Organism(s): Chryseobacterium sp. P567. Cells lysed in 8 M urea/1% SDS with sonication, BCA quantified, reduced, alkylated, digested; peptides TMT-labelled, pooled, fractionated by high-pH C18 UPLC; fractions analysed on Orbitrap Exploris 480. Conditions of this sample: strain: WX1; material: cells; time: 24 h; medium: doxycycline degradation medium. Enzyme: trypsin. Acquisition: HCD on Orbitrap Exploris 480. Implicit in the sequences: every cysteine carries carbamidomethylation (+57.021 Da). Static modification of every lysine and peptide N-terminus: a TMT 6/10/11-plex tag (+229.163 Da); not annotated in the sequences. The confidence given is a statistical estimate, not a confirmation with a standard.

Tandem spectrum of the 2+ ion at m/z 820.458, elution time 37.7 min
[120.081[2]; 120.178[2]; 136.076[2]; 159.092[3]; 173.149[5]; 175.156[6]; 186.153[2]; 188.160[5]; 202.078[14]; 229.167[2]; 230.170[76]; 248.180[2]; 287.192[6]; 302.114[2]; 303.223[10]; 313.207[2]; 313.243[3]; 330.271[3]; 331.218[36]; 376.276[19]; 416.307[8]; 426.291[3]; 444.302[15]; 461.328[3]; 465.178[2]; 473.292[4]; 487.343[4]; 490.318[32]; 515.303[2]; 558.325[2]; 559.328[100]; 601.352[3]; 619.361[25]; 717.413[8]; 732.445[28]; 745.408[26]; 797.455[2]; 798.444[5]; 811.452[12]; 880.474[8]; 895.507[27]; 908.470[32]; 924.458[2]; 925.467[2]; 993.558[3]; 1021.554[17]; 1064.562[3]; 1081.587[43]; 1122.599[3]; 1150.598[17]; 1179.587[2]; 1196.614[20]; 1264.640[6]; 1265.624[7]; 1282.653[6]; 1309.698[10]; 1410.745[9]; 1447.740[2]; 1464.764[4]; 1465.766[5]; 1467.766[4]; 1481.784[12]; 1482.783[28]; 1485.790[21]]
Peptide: TIDWYLENK
Certainty: very high
Chemical formula: C71[13C]8H120N14[15N]2O21 | Calculated mass: 1638.9023 Da | Backbone bonds with an ion: 8 of 8 | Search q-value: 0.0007 | Neutral mass: 1638.901 Da
Fragment matches:
- 136.08: imm(Y)
- 159.09: imm(W)
- 230.17: whole tag
- 302.11: int DW
- 303.22: a1+
- 331.22: b1+
- 376.28: y1+
- 416.31: a2+
- 426.29: b2-H2O+
- 444.30: b2+
- 465.18: int DWY
- 473.29: y2-NH3+
- 490.32: y2+
- 559.33: b3+
- 601.35: y3-H2O+
- 619.36: y3+
- 717.41: a4+
- 732.45: y4+
- 745.41: b4+
- 811.45: prec-H2O++
- 880.47: a5+
- 895.51: y5+
- 908.47: b5+
- 993.56: a6+
- 1021.55: b6+
- 1064.56: y6-NH3+
- 1081.59: y6+
- 1122.60: a7+
- 1150.60: b7+
- 1179.59: y7-NH3+
- 1196.61: y7+
- 1264.64: b8+
- 1309.70: y8+